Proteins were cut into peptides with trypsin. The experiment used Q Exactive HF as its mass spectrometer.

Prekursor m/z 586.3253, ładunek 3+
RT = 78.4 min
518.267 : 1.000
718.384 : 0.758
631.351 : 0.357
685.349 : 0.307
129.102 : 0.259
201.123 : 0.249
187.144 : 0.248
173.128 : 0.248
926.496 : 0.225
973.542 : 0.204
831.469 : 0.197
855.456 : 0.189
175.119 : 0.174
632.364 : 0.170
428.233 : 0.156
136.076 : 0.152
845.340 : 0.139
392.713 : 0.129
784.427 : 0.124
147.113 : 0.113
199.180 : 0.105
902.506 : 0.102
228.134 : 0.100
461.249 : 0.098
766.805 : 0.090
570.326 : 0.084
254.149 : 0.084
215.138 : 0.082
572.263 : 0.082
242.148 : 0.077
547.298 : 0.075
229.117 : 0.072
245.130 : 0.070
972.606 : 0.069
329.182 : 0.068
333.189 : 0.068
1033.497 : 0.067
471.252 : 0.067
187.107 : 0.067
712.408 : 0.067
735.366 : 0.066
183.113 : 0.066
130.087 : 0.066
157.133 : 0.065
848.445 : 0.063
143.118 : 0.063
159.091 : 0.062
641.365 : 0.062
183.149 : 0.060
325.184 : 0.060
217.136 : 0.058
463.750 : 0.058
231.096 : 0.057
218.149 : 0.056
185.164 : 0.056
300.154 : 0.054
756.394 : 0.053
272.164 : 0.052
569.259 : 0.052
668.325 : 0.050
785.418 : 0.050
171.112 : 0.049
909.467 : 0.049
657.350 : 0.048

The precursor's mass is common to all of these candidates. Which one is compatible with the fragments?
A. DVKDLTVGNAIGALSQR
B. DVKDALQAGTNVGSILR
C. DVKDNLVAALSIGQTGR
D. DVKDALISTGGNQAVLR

C, sequence DVKDNLVAALSIGQTGR. For the b and y ions, the match counts are 2 for A, 1 for B, 17 for C and 1 for D.

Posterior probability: 99%
Ions assigned:
  143.118 VA-CO internal
  171.112 VA internal
  173.128 LS-CO internal
  175.119 y1
  183.113 LS-H2O internal
  187.107 a2
  201.123 LS internal
  228.134 NL internal
  242.148 VAA internal
  325.184 b3-H2O
  333.189 y3
  392.713 b7++
  428.233 b8++
  461.249 y4
  463.750 b9++
  518.267 y5
  572.263 b5
  631.351 y6
  641.365 y13-H2O++
  668.325 b6-NH3
  685.349 b6
  718.384 y7
  784.427 b7
  831.469 y8
  855.456 b8
  902.506 y9
  909.467 b9-NH3
  926.496 b9
  973.542 y10